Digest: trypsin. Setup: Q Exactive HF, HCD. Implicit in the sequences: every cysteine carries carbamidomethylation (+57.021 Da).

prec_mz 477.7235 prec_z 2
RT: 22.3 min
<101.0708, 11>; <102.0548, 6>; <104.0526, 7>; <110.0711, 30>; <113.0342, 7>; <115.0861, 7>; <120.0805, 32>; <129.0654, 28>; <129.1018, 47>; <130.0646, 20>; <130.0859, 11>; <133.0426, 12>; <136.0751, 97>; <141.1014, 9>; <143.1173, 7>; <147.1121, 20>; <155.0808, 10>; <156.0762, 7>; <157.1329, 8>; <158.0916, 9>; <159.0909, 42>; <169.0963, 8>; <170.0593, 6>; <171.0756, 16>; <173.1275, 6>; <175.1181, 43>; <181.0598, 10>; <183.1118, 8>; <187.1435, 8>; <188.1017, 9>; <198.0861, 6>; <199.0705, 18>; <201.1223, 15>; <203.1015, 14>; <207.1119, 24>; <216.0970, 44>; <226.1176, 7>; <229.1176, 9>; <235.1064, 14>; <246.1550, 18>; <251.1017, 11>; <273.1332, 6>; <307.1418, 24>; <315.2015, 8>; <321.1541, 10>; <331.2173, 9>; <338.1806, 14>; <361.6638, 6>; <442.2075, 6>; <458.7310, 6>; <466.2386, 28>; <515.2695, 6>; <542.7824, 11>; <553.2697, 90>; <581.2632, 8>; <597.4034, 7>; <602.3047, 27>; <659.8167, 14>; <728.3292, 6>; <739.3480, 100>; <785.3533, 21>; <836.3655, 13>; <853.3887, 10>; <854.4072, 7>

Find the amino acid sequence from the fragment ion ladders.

Neutral precursor mass: 953.432 Da, from m/z 477.7235 at charge 2+.

Starting from water plus a proton (19.018), the y series reads from the C-terminus:
y1 175.1181: +156.1003 = R
y2 338.1806: +163.0625 = Y
y3 466.2386: +128.0580 = Q
y4 553.2697: +87.0311 = S
y5 739.3480: +186.0783 = W
y6 853.3887: +114.0407 = N
What is left from the last y ion to MH+: 101.05 = T

The spectrum is assigned to TNWSQYR, calculated mass 953.436 Da.

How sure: secure, 99%
Identified fragments: 175.1181 y1, 338.1806 y2, 466.2386 y3, 553.2697 y4, 739.3480 y5, 853.3887 y6, 216.0970 b2, 158.0916 y1-NH3, 321.1541 y2-NH3, 361.6638 y5-NH3^2, 836.3655 y6-NH3, 198.0861 b2-H2O, 199.0705 b2-NH3, 188.1017 a2, 101.0708 Imm-Q, 136.0751 Imm-Y, 159.0909 Imm-W